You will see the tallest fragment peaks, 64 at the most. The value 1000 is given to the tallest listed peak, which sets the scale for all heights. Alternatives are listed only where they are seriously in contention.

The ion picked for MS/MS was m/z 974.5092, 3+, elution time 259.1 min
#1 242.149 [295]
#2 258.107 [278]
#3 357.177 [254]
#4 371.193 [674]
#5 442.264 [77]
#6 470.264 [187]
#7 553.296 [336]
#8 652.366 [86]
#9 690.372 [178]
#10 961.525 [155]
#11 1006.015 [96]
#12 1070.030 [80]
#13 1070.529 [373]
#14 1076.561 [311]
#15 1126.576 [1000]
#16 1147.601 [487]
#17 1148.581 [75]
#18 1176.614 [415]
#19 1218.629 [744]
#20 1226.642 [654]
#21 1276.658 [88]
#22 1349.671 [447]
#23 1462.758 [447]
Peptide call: LGAEVTVLEALDTFLMAADTAVSKEAQK (prob. 90%)
Explained intensity: 86%
Cleavages seen: 12 of 27
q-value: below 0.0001
Measured neutral mass: 2920.506 Da
Stretches of unproven order: L1-A3, T6-V7, E9-F14, T20-V22, S23-K28
Ions assigned: 242.15 -> b3, 258.11 -> internal GAE, 357.18 -> internal GAEV, 371.19 -> b4, 442.26 -> a5, 470.26 -> b5, 553.30 -> b6-18, 652.37 -> b7-18, 690.37 -> y6, 961.53 -> y9, 1070.03 -> y20(2+), 1076.56 -> y10, 1126.58 -> y21(2+), 1147.60 -> y11, 1218.63 -> y12, 1226.64 -> y23(2+), 1349.67 -> y13, 1462.76 -> y14

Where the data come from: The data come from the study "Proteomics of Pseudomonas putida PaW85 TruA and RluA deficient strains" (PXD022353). Taxonomy: Pseudomonas putida KT2440. The sample: strain: PaW85 (KT2440 isogenic); material: whole cells; genotype: rluA deletion; medium: M9 glucose + casamino acids; time: mid-log phase. Peptides were generated by digestion with trypsin. MS/MS acquired on LTQ Orbitrap XL.